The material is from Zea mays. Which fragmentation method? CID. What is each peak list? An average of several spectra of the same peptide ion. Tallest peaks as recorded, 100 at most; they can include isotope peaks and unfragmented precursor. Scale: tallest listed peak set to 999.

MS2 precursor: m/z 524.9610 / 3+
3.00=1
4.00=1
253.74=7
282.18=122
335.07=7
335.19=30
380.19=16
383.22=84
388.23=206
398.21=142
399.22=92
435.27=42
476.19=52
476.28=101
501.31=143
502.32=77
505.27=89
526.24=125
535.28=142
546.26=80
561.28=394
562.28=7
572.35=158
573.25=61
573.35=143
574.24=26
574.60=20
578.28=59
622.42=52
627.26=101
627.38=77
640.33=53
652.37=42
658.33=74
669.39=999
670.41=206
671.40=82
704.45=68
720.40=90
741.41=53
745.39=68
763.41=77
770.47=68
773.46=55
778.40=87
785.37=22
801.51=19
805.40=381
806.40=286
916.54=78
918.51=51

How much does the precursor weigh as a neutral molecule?
Subtract 1.00728 from the m/z and multiply the result by 3: 1571.861 Da.

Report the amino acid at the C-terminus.
It is arginine (R).

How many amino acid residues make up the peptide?
Residue count: 14.

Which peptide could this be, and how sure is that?
LHFYPFVPALAAAR, probability 99%

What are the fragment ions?
282.18	internal PAL
380.19	b3-H2O
388.23	y4
398.21	b3
501.31	y5
502.32	y5 13C
561.28	b4
562.28	b4 13C
572.35	y6
640.33	b5-H2O
652.37	y7-NH3
658.33	b5
669.39	y7
670.41	y7 13C
671.40	y7 13C2
805.40	b6
806.40	b6 13C

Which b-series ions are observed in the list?
b3, b4, b5 and b6.

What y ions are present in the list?
y4, y5, y6 and y7.

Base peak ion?
The annotation at m/z 669.39 is y7, which stands for the last 7 residues (PALAAAR), charge 1+.